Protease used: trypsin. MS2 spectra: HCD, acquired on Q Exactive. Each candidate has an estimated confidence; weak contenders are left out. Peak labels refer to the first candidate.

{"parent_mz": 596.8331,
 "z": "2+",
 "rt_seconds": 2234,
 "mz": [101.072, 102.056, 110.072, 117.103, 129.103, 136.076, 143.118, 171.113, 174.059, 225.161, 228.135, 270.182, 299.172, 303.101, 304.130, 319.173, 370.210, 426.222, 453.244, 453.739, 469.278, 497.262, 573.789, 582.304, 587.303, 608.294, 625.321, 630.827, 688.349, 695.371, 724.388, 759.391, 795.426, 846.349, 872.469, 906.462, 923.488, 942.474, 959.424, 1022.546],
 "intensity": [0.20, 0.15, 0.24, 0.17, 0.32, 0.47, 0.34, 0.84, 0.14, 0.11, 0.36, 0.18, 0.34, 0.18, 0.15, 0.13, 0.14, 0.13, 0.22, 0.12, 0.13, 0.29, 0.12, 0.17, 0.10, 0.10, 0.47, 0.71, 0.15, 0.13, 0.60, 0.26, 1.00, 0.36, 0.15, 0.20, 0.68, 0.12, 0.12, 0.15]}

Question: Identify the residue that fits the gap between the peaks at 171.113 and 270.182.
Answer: The spacing of 99.069 matches valine (V), whose residue mass is 99.068.

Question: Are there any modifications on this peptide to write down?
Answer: Yes, as follows: a heavy SILAC label on R11.

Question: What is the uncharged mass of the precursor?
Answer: First m/z − 1.00728, then × 2: 1191.652 Da.

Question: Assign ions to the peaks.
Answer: immonium Q (101.072), a2 (143.118), b2 (171.113), int(VQ) (228.135), b3 (270.182), int(AVQ) (299.172), int(AVQA) (370.210), y3 (426.222), b5 (469.278), y4 (497.262), y5-NH3 (608.294), y5 (625.321), y6 (724.388), y7 (795.426), y8-NH3 (906.462), y8 (923.488), y9 (1022.546)

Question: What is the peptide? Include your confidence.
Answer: VAVQAVQAMNR[+6.0201]
P(correct): 99%

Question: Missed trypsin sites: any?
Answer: None were missed.

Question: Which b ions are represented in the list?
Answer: b2, b3 and b5.

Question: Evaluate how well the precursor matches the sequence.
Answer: Error in ppm: +2.3 (calculated m/z 596.8318).

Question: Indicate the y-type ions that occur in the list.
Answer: y3, y4, y5, y6, y7, y8 and y9.